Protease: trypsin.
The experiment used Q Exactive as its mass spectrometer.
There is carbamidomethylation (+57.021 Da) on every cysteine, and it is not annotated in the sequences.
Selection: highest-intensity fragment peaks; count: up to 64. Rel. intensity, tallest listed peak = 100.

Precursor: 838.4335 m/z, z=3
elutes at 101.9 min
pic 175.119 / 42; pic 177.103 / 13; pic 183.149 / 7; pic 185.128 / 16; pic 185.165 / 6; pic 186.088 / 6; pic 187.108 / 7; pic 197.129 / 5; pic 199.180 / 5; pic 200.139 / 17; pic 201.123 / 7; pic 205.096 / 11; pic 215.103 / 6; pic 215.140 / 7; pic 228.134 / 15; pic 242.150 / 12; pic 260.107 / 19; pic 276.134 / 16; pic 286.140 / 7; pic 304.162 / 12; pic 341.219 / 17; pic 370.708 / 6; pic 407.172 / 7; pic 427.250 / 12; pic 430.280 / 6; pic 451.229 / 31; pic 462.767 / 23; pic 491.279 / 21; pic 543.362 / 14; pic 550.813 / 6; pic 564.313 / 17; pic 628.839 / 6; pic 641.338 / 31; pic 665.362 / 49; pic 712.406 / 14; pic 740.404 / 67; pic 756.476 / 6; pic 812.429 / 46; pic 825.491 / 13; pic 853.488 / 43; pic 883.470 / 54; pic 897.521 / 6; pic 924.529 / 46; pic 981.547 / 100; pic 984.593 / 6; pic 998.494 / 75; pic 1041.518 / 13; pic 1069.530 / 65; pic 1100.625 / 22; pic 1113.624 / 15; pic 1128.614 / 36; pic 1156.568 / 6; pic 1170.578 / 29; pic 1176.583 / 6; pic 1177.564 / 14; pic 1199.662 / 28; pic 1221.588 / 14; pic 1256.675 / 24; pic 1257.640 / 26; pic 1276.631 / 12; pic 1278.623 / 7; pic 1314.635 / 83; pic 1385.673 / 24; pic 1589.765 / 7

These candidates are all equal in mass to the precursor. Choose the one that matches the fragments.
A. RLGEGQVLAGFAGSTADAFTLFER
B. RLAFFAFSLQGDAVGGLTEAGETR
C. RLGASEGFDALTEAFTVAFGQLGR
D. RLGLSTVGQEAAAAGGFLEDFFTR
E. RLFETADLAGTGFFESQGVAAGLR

RLGEGQVLAGFAGSTADAFTLFER, candidate A. The matched b and y ions number 26 for A, 2 for B, 1 for C, 1 for D and 2 for E.

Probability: 0.99
Peak annotations:
* 175.119 = y1
* 177.103 = int(GF-CO)
* 185.128 = int(LA)
* 186.088 = int(GQ)
* 197.129 = int(TL-H2O)
* 200.139 = int(QV-CO)
* 205.096 = int(GF)
* 215.140 = int(TL)
* 228.134 = int(QV)
* 242.150 = int(LAG)
* 276.134 = int(AGF)
* 304.162 = y2
* 341.219 = int(QVL)
* 370.708 = b7(2+)
* 427.250 = b8(2+)
* 451.229 = y3
* 462.767 = b9(2+)
* 491.279 = b10(2+)
* 564.313 = y4
* 628.839 = b13(2+)
* 641.338 = b6
* 665.362 = y5
* 712.406 = a7
* 740.404 = b7
* 812.429 = y6
* 825.491 = a8
* 853.488 = b8
* 883.470 = y7
* 924.529 = b9
* 981.547 = b10
* 998.494 = y8
* 1069.530 = y9
* 1100.625 = a11
* 1128.614 = b11
* 1170.578 = y10
* 1199.662 = b12
* 1256.675 = b13
* 1314.635 = y12
* 1385.673 = y13
* 1589.765 = y15